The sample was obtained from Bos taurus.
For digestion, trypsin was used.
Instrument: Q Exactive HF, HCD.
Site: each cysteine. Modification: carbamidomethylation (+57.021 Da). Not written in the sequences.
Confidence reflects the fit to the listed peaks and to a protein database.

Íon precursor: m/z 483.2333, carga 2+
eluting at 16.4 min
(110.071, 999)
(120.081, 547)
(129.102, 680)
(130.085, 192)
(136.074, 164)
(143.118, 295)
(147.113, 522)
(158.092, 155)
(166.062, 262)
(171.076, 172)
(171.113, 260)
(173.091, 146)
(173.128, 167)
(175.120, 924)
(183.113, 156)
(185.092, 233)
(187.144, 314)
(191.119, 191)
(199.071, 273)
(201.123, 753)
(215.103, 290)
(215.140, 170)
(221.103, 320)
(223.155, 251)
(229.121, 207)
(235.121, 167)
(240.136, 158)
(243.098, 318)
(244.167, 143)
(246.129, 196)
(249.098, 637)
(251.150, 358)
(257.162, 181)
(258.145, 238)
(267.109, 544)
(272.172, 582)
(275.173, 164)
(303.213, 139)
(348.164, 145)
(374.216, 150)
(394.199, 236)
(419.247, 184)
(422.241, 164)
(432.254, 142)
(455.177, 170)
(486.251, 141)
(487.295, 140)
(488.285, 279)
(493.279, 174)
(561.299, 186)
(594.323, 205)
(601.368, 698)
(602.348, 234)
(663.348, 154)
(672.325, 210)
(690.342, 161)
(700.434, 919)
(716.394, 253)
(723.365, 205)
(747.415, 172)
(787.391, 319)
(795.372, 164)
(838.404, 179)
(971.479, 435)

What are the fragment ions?
  147.11 y1
  275.17 y2
  422.24 y3
  493.28 y4
  594.32 y5
  723.37 y6
  838.40 y7
  243.10 b2
  129.10 y1-H2O
  130.09 y1-NH3
  257.16 y2-H2O
  258.15 y2-NH3
  455.18 b4-H2O
  215.10 a2
  120.08 imm F

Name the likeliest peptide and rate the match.
[+26.0157]-TDETAFQK, 85%

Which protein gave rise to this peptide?
Protein S100-A4 (S100A4, P35466), residues 50 to 57 (other genes whose proteins hold it: 1).

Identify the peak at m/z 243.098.
m/z 243.098: b2, the first 2 residues (TD), charge 1+.

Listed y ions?
y1, y2, y3, y4, y5, y6 and y7.

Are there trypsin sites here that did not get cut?
None were missed.